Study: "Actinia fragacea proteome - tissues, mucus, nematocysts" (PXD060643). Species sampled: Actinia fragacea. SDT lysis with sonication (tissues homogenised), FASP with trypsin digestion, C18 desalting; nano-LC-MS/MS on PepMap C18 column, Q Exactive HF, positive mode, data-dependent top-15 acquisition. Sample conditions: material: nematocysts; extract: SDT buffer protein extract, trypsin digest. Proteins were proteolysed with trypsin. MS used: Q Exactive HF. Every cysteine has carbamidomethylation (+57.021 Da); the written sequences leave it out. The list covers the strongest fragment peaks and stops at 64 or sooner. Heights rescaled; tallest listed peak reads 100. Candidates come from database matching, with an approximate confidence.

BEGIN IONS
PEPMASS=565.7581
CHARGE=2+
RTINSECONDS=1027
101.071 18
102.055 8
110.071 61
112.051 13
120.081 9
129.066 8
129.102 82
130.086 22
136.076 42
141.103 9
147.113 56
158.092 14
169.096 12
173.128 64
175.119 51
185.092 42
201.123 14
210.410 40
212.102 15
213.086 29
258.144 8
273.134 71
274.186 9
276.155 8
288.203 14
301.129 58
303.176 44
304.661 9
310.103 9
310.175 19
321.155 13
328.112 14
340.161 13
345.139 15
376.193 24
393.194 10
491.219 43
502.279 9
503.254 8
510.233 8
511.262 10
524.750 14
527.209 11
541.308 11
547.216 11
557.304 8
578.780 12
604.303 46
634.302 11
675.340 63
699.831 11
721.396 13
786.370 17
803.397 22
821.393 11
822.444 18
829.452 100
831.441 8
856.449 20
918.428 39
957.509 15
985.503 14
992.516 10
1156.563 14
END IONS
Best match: DPDQAIDSNR 0.99
Modified residues: none
Chemical formula: C44H71N15O20
Calculated mass: 1129.5000 Da
Precursor error: +1.5 ppm
Explained intensity: 30%
Bond coverage: 7 of 9
Residues whose order the peaks leave open: D1-P2, S8-N9
Peak assignments:
immonium Q 101.07
y1-NH3 158.09
y1 175.12
a2 185.09
b2 213.09
b3-H2O 310.10
b3 328.11
y3 376.19
y7-H2O^2 393.19
y4 491.22
b5 527.21
y5 604.30
y6 675.34
y7-NH3 786.37
y7 803.40
y8 918.43